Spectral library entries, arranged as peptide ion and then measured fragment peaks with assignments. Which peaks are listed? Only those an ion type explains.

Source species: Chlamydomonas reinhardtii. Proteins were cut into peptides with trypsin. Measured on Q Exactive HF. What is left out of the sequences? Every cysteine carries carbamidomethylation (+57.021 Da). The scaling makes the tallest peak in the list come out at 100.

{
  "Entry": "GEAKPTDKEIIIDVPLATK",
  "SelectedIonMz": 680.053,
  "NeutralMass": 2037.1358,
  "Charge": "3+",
  "Mz": [969.601,956.472,856.513,827.437,743.430,699.338,628.398,529.333,469.733,319.197,248.159,187.071,159.076,147.113,129.102],
  "int": [73,40,93,27,48,23,26,100,16,5,6,8,5,6,24],
  "ion": ["y9","b9","y8","b8","y7","b7","y6","y5","b9-H2O²⁺","y3","y2","b2","a2","y1","y1-H2O"]
}
Match probability: 0.99

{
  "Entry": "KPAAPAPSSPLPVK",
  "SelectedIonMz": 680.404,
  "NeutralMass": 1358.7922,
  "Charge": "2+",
  "Mz": [1231.690,1134.639,1063.609,1017.566,992.577,886.461,824.490,807.430,789.426,553.368,536.320,482.256,452.745,412.746,368.228,343.233,337.187,297.191,279.183,240.134,147.113,130.086,129.102],
  "int": [27,25,23,35,100,8,31,6,5,5,3,2,2,2,10,14,5,2,3,7,4,1,4],
  "ion": ["y13","y12","y11","b11","y10","b10-H2O","y8","b9","b9-H2O","y5","b6","internal-PSSPL","b10²⁺","y8²⁺","b4","y3","internal-PAAP","b3","b3-H2O","internal-PAA","y1","y1-NH3","y1-H2O"]
}
Match probability: 0.99